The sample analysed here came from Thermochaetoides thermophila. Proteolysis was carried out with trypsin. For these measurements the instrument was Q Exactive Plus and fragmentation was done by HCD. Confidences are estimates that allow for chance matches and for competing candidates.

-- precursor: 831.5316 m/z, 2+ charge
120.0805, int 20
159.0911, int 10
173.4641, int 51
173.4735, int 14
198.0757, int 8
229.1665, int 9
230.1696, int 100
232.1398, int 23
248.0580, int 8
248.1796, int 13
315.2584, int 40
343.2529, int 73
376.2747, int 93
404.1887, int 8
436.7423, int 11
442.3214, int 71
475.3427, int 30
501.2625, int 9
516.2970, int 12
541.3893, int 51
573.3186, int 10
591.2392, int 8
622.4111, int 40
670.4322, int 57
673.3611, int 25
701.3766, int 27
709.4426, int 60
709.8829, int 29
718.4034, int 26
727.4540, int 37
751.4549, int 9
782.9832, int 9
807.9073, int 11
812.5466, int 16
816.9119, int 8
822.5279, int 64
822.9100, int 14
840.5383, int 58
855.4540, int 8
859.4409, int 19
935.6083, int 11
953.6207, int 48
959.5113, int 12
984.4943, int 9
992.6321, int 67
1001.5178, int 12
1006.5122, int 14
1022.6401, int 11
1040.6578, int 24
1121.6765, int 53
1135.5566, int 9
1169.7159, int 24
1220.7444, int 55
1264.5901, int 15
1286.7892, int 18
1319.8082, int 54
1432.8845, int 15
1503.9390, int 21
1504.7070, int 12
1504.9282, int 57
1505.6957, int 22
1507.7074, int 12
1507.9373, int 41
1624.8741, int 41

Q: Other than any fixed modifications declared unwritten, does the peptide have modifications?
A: Yes, list a TMT 6/10/11-plex tag on the N-terminus and a TMT 6/10/11-plex tag on K11.

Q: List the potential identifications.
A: [+229.1629]-IVVEGLLSFVK[+229.1629] (99%)

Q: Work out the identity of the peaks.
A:
120.0805	imm(F)
230.1696	tag ion
315.2584	a(1)
343.2529	b(1)
376.2747	y(1)
442.3214	b(2)
475.3427	y(2)
541.3893	b(3)
622.4111	y(3)
670.4322	b(4)
709.4426	y(4)
727.4540	b(5)
812.5466	a(6)
822.5279	y(5)
840.5383	b(6)
935.6083	y(6)
953.6207	b(7)
992.6321	y(7)
1022.6401	b(8)-H2O
1040.6578	b(8)
1121.6765	y(8)
1169.7159	b(9)-H2O
1220.7444	y(9)
1286.7892	b(10)
1319.8082	y(10)